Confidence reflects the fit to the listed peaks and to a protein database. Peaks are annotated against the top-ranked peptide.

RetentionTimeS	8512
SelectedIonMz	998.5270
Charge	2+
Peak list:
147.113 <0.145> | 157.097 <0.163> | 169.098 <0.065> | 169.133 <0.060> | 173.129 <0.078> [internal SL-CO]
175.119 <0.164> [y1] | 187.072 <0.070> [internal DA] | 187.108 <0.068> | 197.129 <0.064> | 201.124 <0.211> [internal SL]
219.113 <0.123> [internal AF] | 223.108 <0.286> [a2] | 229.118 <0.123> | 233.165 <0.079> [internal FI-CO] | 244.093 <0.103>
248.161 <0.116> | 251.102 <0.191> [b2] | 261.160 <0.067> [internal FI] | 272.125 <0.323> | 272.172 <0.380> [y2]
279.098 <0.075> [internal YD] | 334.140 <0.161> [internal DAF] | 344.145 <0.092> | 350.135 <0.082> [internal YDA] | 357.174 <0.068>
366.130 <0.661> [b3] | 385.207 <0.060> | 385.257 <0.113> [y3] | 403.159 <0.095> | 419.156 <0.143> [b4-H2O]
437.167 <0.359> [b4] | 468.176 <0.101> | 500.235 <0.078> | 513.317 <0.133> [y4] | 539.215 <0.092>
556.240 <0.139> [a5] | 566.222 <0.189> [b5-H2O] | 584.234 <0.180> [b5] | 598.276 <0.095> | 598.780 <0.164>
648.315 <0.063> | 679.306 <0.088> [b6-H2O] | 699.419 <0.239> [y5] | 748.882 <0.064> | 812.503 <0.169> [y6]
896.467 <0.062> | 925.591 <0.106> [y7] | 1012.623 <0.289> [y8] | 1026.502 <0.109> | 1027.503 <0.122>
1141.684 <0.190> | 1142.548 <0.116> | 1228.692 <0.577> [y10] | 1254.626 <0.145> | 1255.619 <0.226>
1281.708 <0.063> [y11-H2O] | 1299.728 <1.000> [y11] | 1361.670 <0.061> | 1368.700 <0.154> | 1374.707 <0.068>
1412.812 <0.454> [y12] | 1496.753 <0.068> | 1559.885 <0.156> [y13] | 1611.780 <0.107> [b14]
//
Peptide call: SYDAFIASESLIK(+58.01)QIPR [75%] or anything else [25%]
Neutral mass: 1995.039 Da

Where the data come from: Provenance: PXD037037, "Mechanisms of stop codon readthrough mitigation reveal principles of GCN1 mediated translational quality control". Organisms in this study: Caenorhabditis elegans and Homo sapiens. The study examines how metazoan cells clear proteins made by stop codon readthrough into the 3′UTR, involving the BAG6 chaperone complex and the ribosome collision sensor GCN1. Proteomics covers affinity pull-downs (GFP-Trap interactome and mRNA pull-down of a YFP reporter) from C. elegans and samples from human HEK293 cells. Cleaved with trypsin. The measurements used Q Exactive HF as the mass spectrometer and HCD for fragmentation.